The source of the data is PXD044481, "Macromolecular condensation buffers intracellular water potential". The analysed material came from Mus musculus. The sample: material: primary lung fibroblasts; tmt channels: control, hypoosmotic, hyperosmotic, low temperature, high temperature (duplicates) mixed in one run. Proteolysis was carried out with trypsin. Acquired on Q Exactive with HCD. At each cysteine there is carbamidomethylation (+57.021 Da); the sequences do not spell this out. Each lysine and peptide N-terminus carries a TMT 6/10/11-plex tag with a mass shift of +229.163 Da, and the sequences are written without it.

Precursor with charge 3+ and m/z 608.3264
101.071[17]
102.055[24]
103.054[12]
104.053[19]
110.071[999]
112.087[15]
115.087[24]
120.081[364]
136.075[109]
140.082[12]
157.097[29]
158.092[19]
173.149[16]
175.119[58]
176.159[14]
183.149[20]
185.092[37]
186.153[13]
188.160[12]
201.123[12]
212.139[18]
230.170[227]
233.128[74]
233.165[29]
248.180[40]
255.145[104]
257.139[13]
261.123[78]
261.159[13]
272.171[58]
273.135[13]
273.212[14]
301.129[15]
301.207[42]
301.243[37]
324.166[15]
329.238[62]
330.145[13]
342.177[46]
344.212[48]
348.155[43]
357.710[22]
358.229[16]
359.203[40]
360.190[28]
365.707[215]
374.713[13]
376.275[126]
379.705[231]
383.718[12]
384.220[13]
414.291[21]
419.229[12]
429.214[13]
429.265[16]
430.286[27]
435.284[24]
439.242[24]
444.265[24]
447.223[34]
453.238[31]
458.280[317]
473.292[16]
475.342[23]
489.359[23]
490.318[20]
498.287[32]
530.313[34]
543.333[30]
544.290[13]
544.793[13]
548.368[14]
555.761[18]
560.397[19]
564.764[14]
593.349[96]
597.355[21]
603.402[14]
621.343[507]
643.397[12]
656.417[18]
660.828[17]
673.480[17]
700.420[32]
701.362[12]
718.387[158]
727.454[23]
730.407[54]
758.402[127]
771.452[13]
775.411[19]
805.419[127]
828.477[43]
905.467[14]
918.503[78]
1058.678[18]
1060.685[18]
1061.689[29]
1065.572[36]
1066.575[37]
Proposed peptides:
* VEYHFLSPYVSPR [0.98]
Formula: C84[13C]4H128N19[15N]O22
Matched intensity: 76%
Backbone bonds with an ion: 10 of 12
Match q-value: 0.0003
Protein: Transferrin receptor protein 1 (Tfrc, Q62351)
Location: 684-696
Marked peaks: y1 175.12, y2 272.17, y3 359.20, y6 718.39, y7 805.42, y8 918.50, y9 1065.57, b1 329.24, b2 458.28, b3 621.34, b4 758.40, b4++ 379.71, b5 905.47, b5++ 453.24, y1-NH3 158.09, y2-NH3 255.15, y3-NH3 342.18, y6-NH3 701.36, b7-H2O++ 544.29, a1 301.24, a2 430.29, a3 593.35, a4 730.41, int SP-CO 157.10, int SP 185.09, int LS 201.12, int PY-CO 233.13, int FL-CO 233.17, int PY 261.12, int FL 261.16, int YH-CO 273.14, int YH 301.13, int SPY-H2O 330.15, int SPY 348.16, int PYV 360.19, int SPYV 447.22, immonium E 102.06, immonium H 110.07, immonium R-NH3 112.09, immonium F 120.08, immonium Y 136.08, cleaved tag 230.17, b7-H2O++ isotope 544.79, y9 isotope 1066.58